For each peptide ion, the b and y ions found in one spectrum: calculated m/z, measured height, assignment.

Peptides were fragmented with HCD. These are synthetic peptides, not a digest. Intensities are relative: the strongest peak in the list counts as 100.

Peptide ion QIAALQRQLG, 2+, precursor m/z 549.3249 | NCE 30
856.500 [100] (y8)
601.342 [38] (y5)
714.426 [35] (y6)
785.463 [33] (y7)
242.150 [21] (b2)
473.283 [15] (y4)
313.187 [10] (b3)
189.123 [5] (y2)
357.716 [5] (y6^2)
384.224 [5] (b4)
391.238 [4] (b7^2)
781.468 [4] (b7)
455.267 [3] (b8^2)
969.584 [3] (y9)
393.235 [2] (y7^2)
909.526 [2] (b8)
428.754 [1] (y8^2)
497.308 [1] (b5)

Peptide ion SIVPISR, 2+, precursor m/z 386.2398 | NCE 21
472.288 [100] (y4)
201.123 [56] (b2)
571.356 [43] (y5)
236.648 [24] (y4^2)
286.182 [22] (y5^2)
300.192 [14] (b3)
375.235 [2] (y3)

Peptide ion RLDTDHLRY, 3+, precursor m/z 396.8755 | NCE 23
402.704 [100] (y6^2)
601.294 [90] (b5)
385.219 [87] (b3)
294.666 [86] (y4^2)
451.266 [79] (y3)
369.680 [41] (b6^2)
588.325 [30] (y4)
338.182 [18] (y2)
486.267 [15] (b4)
352.180 [11] (y5^2)
182.081 [6] (y1)
703.352 [6] (y5)
270.192 [4] (b2)
504.273 [4] (b8^2)
516.759 [4] (y8^2)
738.353 [4] (b6)
426.222 [3] (b7^2)
460.217 [2] (y7^2)
804.400 [2] (y6)
919.427 [2] (y7)

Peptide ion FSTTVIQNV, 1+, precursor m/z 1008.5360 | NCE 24
473.272 [100] (y4)
536.271 [97] (b5)
649.356 [82] (b6)
360.188 [70] (y3)
777.414 [70] (b7)
891.457 [47] (b8)
572.340 [19] (y5)
232.129 [14] (y2)
673.388 [13] (y6)
774.436 [12] (y7)
437.203 [10] (b4)
118.086 [1] (y1)
336.155 [1] (b3)
861.468 [1] (y8)

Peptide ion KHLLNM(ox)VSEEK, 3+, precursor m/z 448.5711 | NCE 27
492.230 [100] (y4)
591.298 [52] (y5)
276.155 [28] (y2)
377.207 [26] (b6^2)
379.245 [14] (b3)
147.113 [12] (y1)
492.329 [11] (b4)
738.334 [11] (y6)
753.408 [11] (b6)
606.372 [8] (b5)
266.161 [7] (b2)
405.198 [7] (y3)
426.742 [6] (b7^2)
852.377 [6] (y7)
426.692 [5] (y7^2)
483.234 [5] (y8^2)
369.671 [4] (y6^2)
534.779 [4] (b9^2)
608.306 [4] (y10^2)
303.690 [3] (b5^2)
470.258 [3] (b8^2)
599.300 [3] (b10^2)
246.619 [2] (y4^2)
296.153 [2] (y5^2)
539.776 [2] (y9^2)
246.668 [1] (b4^2)

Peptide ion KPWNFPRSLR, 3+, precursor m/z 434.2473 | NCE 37
586.820 [100] (y9^2)
538.293 [62] (y8^2)
375.235 [38] (y3)
175.119 [34] (y1)
445.254 [20] (y7^2)
388.232 [6] (y6^2)
314.698 [5] (y5^2)
628.389 [5] (y5)
889.500 [5] (y7)
226.155 [4] (b2)
288.203 [2] (y2)
775.457 [2] (y6)
1075.580 [2] (y8)

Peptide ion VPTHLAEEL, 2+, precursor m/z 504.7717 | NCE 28
132.102 [100] (y1)
877.441 [91] (b8)
748.399 [69] (b7)
909.468 [42] (y8)
455.237 [37] (y8^2)
439.224 [31] (b8^2)
619.356 [29] (b6)
548.319 [23] (b5)
374.703 [22] (b7^2)
197.128 [17] (b2)
390.187 [15] (y3)
261.145 [12] (y2)
435.235 [12] (b4)
812.415 [12] (y7)
310.182 [5] (b6^2)
461.224 [3] (y4)
711.367 [3] (y6)
274.663 [2] (b5^2)
298.176 [1] (b3)